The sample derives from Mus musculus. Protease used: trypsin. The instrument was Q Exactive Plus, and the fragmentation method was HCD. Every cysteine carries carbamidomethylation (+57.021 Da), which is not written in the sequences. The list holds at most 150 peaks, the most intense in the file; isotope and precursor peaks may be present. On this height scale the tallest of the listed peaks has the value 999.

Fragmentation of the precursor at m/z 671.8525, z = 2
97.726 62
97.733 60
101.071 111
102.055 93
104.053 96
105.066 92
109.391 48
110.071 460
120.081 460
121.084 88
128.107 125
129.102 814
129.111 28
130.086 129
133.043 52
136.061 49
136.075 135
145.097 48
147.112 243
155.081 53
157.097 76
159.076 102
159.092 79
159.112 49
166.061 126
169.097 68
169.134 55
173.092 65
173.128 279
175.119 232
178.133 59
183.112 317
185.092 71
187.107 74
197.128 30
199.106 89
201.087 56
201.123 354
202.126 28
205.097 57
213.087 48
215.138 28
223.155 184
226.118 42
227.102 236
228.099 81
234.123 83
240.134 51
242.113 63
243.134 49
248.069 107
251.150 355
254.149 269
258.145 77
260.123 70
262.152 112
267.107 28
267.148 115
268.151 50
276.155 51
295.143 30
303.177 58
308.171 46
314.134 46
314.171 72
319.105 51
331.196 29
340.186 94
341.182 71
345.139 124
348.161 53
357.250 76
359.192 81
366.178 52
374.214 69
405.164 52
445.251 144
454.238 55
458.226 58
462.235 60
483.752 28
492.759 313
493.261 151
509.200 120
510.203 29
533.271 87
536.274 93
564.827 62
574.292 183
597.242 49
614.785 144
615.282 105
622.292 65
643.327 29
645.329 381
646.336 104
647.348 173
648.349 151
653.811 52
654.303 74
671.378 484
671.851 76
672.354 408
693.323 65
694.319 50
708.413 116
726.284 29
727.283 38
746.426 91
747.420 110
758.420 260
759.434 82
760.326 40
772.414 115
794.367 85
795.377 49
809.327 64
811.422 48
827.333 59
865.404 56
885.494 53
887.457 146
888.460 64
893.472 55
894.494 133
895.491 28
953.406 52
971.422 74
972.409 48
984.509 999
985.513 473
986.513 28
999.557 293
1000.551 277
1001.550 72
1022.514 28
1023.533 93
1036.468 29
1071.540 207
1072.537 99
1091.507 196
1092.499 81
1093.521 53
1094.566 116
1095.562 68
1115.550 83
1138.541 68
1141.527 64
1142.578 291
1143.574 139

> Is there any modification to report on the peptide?
No modification to report.

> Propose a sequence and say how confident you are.
VTASPELAEAAAGR, probability 0.99

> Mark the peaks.
- y1+ +R, 175.119
- y3+ +AG, 303.177
- y4+ +A, 374.214
- y5+ +A, 445.251
- y6+ +E, 574.292
- y7+ +A, 645.329
- y8+ +L, 758.420
- y9+ +E, 887.457
- y10+ +P, 984.509
- y10++, 492.759
- y11+ +S, 1071.540
- y11++, 536.274
- y12+ +A, 1142.578
- b2+ +VT, 201.123
- b4+ +AS, 359.192
- y10-H2O++, 483.752
- b2-H2O+, 183.112
- b3-H2O+, 254.149
- b4-H2O+, 341.182
- b11-H2O+, 1022.514
- a2+, 173.128
- a4+, 331.196
- p++, 671.851
- int. TAS-H2O, 242.113
- int. TAS, 260.123
- int. SPE, 314.134
- int. ELA, 314.171
- int. PEL, 340.186
- E immonium, 102.055
- b2+ isotope, 202.126
- y10++ isotope, 493.261
- y7+ isotope, 646.336
- y9+ isotope, 888.460
- y10+ isotope, 985.513
- y10+ 2nd isotope, 986.513
- y11+ isotope, 1072.537
- y12+ isotope, 1143.574

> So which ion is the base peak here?
The peak at m/z 984.509 comes from y10+, that is, the last 10 residues (PELAEAAAGR), charge 1+.

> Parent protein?
Ubiquitin carboxyl-terminal hydrolase MINDY-2 (Mindy2, Q6PDI6), residues 96 to 109.

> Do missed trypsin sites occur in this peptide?
It has none.

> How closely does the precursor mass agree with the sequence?
From the calculated m/z, 671.8517, an error of +1.2 ppm follows.